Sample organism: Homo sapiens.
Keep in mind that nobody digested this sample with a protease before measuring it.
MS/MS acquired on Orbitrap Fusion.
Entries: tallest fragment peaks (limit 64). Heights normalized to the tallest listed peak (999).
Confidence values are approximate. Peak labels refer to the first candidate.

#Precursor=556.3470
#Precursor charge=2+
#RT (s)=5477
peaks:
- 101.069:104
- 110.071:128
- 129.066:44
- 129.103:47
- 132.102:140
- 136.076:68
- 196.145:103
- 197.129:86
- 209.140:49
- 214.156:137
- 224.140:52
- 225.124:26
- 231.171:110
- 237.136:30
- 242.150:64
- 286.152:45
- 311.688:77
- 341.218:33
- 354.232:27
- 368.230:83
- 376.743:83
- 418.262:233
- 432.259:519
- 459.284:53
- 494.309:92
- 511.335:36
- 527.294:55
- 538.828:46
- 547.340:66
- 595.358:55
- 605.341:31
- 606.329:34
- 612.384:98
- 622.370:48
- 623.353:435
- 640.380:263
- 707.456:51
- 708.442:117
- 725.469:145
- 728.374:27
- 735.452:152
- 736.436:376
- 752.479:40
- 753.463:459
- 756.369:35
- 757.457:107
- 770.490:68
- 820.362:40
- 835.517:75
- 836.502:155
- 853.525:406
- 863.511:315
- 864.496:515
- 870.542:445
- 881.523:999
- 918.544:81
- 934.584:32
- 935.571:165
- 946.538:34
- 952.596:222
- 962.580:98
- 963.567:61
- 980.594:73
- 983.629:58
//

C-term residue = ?
Leucine or isoleucine, L/I.

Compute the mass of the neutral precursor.
It is 1110.679 Da, since (m/z − 1.00728) × 2 gives that value.

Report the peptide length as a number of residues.
Peptide length = 9 residues.

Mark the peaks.
y1 132.102 | y2 231.171 | y6 757.457 | y7 870.542 | y8 983.629 | b2 242.150 | b4 511.335 | b5 640.380 | b6 753.463 | b7 881.523 | b8 980.594 | y3-H2O 341.218 | b2-H2O 224.140 | b2-NH3 225.124 | b4-NH3 494.309 | b5-H2O 622.370 | b5-NH3 623.353 | b5-H2O++ 311.688 | b6-H2O 735.452 | b6-NH3 736.436 | b6-H2O++ 368.230 | b7-H2O 863.511 | b7-NH3 864.496 | b7-H2O++ 432.259 | b8-H2O 962.580 | b8-NH3 963.567 | a1 101.069 | a2 214.156 | a5 612.384 | a6 725.469 | a7 853.525 | a8 952.596 | precursor-H2O++ 547.340 | RE internal 286.152 | RELQ internal 527.294

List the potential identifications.
QIIRELQVL
Conf.: 0.99

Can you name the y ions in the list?
y1, y2, y6, y7 and y8.